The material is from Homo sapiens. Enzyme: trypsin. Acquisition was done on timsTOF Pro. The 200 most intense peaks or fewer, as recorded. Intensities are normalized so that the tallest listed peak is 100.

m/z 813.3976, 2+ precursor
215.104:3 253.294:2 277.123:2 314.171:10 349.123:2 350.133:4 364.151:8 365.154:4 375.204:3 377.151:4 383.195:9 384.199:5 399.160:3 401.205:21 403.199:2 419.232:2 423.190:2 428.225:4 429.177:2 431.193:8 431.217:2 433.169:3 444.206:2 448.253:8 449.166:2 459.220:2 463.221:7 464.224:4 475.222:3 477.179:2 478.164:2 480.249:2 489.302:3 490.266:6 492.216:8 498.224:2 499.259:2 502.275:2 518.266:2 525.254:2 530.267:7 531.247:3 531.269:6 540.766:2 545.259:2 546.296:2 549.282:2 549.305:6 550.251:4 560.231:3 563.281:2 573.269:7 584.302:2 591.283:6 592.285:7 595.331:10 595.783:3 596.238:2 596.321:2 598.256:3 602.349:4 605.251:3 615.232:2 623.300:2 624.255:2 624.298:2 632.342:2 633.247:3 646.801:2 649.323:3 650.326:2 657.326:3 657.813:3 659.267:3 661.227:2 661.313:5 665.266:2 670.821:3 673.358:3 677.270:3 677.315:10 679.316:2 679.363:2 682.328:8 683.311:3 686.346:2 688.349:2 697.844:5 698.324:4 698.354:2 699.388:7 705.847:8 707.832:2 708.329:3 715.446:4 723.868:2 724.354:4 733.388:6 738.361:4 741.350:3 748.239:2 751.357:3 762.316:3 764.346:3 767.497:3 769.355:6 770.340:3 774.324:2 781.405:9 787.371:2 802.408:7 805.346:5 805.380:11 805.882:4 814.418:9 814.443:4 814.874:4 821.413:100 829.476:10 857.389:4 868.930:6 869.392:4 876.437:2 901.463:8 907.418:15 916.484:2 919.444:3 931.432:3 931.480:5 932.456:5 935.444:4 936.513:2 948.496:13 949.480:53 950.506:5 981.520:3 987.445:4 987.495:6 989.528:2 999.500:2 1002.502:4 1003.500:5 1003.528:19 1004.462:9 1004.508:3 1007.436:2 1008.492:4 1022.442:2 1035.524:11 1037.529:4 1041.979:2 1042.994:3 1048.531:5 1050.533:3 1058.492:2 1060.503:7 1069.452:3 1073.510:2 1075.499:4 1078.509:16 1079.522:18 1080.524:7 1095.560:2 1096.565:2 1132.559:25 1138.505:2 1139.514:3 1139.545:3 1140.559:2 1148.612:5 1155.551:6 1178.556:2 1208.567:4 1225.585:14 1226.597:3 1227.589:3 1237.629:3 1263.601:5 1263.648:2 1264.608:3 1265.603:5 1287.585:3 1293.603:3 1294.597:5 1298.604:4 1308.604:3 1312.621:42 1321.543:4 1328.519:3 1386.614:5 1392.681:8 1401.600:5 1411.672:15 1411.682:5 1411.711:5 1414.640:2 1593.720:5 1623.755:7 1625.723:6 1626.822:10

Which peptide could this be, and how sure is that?
- DVVSFEQPEFSVSR, 99%

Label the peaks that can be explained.
215.104 b2 | 314.171 b3 | 364.151 internal SFE | 365.154 internal SFE 13C | 383.195 b4-H2O | 384.199 b4-H2O 13C | 401.205 b4 | 431.217 y4-NH3 | 448.253 y4 | 463.221 internal VSFE | 464.224 internal VSFE 13C | 530.267 b5-H2O | 531.247 y9-NH3++ | 595.331 y5 | 649.323 a6 | 650.326 a6 13C | 677.315 b6 | 697.844 y12-NH3++ | 724.354 y6 | 787.371 b7-H2O | 805.380 b7 | 821.413 y7 | 931.480 y8-H2O | 932.456 y8-NH3 | 949.480 y8 | 1060.503 y9-H2O | 1078.509 y9 | 1079.522 y9 13C | 1080.524 y9 13C2 | 1178.556 b10 | 1208.567 y10-NH3 | 1225.585 y10 | 1226.597 y10 13C | 1294.597 y11-H2O | 1312.621 y11 | 1411.682 y12

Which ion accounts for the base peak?
The peak at m/z 821.413 is y7: the last 7 residues (PEFSVSR), charge 1+.

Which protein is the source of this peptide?
Integrin beta-4 (ITGB4, P16144), residues 990 to 1003.

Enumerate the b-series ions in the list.
b2, b3, b4, b6, b7 and b10.

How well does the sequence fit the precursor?
The calculated m/z comes out at 813.3939, for an error of +4.5 ppm.